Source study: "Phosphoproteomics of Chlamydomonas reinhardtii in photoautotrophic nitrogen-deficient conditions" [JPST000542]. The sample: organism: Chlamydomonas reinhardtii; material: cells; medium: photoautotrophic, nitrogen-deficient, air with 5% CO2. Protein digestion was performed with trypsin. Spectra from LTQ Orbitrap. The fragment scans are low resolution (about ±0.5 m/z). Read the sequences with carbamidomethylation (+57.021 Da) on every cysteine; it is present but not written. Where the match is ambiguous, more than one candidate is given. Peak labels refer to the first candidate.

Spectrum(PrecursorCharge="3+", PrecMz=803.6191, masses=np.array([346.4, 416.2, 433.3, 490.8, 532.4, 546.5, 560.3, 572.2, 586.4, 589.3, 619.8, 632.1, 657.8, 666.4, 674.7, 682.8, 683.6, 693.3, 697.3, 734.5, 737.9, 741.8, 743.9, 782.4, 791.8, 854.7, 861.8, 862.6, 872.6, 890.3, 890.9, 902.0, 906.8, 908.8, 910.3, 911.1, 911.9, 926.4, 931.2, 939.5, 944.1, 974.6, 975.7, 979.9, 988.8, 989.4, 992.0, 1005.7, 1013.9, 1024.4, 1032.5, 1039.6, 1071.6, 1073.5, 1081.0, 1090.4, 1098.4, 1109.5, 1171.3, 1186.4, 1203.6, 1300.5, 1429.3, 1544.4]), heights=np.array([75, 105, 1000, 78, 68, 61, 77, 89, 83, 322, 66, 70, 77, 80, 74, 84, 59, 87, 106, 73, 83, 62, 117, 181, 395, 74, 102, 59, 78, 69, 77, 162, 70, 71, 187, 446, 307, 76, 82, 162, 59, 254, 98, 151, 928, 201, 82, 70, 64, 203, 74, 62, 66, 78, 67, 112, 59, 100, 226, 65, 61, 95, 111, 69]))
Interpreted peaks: 346.4 [y3 +NGR]; 433.3 [y4 +S]; 532.4 [y5 +V]; 589.3 [y6 +G]; 490.8 [y9++ +DM(+15.99)E]; 1109.5 [y10 +E]; 619.8 [y11++ +E]; 693.3 [y12++ +F]; 872.6 [y15++ +EDN]; 910.3 [b9]; 1024.4 [b10 +N]; 1171.3 [b11 +F]; 586.4 [b11++]; 1300.5 [b12 +E]; 1429.3 [b13 +E]; 1544.4 [b14 +D]; 911.1 [b16++ +M(+15.99)E]; 939.5 [b17++ +G]; 988.8 [b18++ +V]; 1032.5 [b19++ +S]; 416.2 [y4-NH3]; 572.2 [y6-NH3]; 1090.4 [y19-H2O++]; 697.3 [b8-H3PO4]; 926.4 [b10-H3PO4]; 1073.5 [b11-H3PO4]; 861.8 [b16-H3PO4++]; 902.0 [b16-H2O++]; 890.3 [b17-H3PO4++]; 979.9 [b18-H2O++]; 666.4 [b13-H3PO4++ or b7]
Interpretation: GPGGS(+79.97)DDEDNFEEDM(+15.99)EGVSNGR [firm]
PTMs: phosphorylation on S5 and oxidation on M15 | Molecular formula: C90H134N27O47PS | Error: -1.2 ppm | Share of listed intensity explained: 62% | Bond coverage: 11 of 21 | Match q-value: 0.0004 | Observed mass: 2407.835 Da | Residues whose order the peaks leave open: G1-D7, E8-D9, M15-E16, N20-R22